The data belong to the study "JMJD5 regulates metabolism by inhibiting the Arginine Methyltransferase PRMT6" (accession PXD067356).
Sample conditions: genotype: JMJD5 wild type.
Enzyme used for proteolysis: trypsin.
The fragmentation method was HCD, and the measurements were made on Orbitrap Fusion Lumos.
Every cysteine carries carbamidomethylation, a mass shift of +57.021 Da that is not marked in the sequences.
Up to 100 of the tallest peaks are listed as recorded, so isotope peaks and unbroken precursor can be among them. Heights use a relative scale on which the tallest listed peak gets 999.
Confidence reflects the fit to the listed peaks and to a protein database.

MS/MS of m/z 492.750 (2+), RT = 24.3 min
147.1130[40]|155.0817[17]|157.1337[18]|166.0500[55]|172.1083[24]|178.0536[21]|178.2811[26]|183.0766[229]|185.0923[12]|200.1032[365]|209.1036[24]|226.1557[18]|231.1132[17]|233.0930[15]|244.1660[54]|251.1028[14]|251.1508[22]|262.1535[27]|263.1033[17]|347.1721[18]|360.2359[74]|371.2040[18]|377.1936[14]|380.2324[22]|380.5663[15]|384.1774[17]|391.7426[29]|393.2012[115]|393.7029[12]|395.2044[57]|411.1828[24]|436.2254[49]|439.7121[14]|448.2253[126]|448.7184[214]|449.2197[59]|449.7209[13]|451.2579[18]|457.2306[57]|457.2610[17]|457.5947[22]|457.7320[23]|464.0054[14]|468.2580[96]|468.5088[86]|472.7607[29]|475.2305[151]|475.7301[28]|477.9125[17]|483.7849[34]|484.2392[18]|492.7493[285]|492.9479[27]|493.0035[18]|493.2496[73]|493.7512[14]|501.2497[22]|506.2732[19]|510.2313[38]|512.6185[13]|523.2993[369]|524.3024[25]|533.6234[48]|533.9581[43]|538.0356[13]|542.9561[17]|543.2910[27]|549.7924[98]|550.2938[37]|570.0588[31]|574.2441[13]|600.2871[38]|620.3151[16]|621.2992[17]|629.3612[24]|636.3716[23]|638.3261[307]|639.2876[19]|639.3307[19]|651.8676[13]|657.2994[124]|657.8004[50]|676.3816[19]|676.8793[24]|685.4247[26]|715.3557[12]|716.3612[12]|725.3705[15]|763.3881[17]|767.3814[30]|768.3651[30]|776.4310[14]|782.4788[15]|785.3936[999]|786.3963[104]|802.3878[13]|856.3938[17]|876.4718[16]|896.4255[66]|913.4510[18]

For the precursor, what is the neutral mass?
First m/z − 1.00728, then × 2: 983.485 Da.

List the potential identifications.
AQFDYGRK
Confidence in the match: 99%
Competing matches: none

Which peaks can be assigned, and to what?
y(6) 785.3936; y(4) 523.2993; b(2) 200.1032; y(5) 638.3261; precursor(2+) 492.7493; b(2)-NH3 183.0766; y(7)-NH3(2+) 448.7184; y(7)-H2O(2+) 448.2253; y(6)(2+) 393.2012; y(6) 13C 786.3963; y(3) 360.2359; precursor(2+) 13C 493.2496; y(7)-NH3 896.4255; y(7)-NH3(2+) 13C 449.2197; y(7)(2+) 457.2306; y(1) 147.1130; y(6)-H2O 767.3814; y(6)-NH3 768.3651; y(4)(2+) 262.1535; y(4) 13C 524.3024; a(2) 172.1083; b(7)-NH3(2+) 411.1828; y(7)(2+) 13C 457.7320; y(4)-NH3 506.2732; y(5) 13C 639.3307; precursor-NH3(2+) 484.2392; b(3) 347.1721; y(7) 913.4510; internal FD 263.1033; y(5)-NH3 621.2992; y(5)-H2O 620.3151; internal YGR 377.1936; precursor(2+) 13C2 493.7512; y(7)-NH3(2+) 13C2 449.7209; y(6)(2+) 13C 393.7029

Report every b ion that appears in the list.
b2 and b3.